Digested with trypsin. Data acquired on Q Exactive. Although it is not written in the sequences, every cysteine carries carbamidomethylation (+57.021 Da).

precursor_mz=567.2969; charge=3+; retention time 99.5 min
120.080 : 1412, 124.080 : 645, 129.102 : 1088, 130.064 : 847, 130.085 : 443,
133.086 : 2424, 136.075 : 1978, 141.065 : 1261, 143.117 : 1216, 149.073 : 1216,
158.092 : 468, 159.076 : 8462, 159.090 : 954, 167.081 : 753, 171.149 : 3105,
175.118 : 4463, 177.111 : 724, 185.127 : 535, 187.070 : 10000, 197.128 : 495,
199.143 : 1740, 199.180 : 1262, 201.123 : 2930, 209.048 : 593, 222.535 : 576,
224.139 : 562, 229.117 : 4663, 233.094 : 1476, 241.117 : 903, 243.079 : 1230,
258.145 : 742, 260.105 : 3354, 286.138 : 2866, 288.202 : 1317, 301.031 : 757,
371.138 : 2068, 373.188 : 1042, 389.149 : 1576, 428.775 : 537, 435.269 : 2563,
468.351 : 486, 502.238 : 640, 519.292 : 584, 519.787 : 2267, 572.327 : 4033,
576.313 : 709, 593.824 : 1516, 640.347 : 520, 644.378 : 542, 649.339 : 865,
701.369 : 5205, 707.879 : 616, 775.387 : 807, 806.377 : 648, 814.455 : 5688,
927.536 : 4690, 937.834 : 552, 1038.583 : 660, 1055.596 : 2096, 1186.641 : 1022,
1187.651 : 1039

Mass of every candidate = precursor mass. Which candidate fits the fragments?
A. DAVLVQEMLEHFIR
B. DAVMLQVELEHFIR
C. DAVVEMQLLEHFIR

Answer: C (DAVVEMQLLEHFIR).

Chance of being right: 99%
Peaks accounted for:
immonium F 120.080
y1-NH3 158.092
a2 159.076
int(VV-CO) 171.149
y1 175.118
b2 187.070
int(VV) 199.143
int(VE-CO) 201.123
int(VE) 229.117
a3 258.145
int(MQ) 260.105
b3 286.138
y2 288.202
int(EMQ-H2O) 371.138
int(MQL) 373.188
int(EMQ) 389.149
y3 435.269
y8-H2O++ 519.292
y8-NH3++ 519.787
y4 572.327
y9++ 593.824
y10-H2O++ 649.339
y5 701.369
y11++ 707.879
y6 814.455
y7 927.536
y8 1055.596
y9 1186.641
y9 M+1 1187.651